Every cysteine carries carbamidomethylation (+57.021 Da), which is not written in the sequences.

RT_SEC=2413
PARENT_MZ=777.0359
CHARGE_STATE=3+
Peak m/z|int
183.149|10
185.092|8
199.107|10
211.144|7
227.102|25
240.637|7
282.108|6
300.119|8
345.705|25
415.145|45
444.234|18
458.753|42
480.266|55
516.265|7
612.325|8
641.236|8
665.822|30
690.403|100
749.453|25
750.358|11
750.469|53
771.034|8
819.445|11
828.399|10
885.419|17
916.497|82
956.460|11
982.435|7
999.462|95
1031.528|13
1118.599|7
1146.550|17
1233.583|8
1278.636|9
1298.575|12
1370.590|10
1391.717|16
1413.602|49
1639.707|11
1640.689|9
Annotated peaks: 480.266: y4 | 240.637: y4++ | 690.403: y6 | 345.705: y6++ | 819.445: y7 | 916.497: y8 | 458.753: y8++ | 1031.528: y9 | 516.265: y9++ | 1146.550: y10 | 1233.583: y11 | 665.822: y12++ | 444.234: b3 | 612.325: b5 | 828.399: b7 | 885.419: b8 | 999.462: b9 | 1298.575: b12 | 1413.602: b13 | 1639.707: b15 | 982.435: b9-NH3 | 771.034: prec-H2O+++ | 183.149: PL-CO internal | 185.092: PS internal | 199.107: PE-CO internal | 211.144: PL internal | 227.102: PE internal | 282.108: PSD-H2O internal | 300.119: PSD internal | 415.145: PSDD internal | 641.236: PSDDPE internal
Peptide candidates:
1. (carb)-PFRPASEGNPSDDPEPLPAHR (prob. 99%)
Elemental formula: C100H149N31O34
Mass error: -1.1 ppm
Cleavages seen: 12 of 20
Protein's organism: Homo sapiens

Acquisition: Sample: Homo sapiens. Conditions of this sample: strain: BT-474; material: cultured breast cancer cells; extract: full proteome, hydrophilic strong anion exchange fractionation; fraction: 10. Enzymatic digestion was performed using trypsin. Fragmented using HCD.